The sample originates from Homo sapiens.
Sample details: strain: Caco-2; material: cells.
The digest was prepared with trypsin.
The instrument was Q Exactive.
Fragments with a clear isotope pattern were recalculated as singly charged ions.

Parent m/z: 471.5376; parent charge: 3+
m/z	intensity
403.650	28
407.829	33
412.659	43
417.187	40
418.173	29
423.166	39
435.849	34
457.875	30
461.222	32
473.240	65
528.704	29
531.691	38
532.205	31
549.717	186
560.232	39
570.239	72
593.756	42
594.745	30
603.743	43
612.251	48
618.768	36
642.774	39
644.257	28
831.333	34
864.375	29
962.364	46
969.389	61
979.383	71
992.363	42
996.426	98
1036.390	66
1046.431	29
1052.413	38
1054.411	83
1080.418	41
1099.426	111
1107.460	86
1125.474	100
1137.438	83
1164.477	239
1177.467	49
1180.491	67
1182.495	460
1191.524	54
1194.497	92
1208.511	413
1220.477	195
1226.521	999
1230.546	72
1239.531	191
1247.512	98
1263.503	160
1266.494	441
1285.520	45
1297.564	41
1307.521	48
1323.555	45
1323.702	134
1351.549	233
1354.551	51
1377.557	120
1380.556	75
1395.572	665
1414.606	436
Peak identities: no ion series assigned
Plausible peptides: none found
Measured neutral mass: 1411.591 Da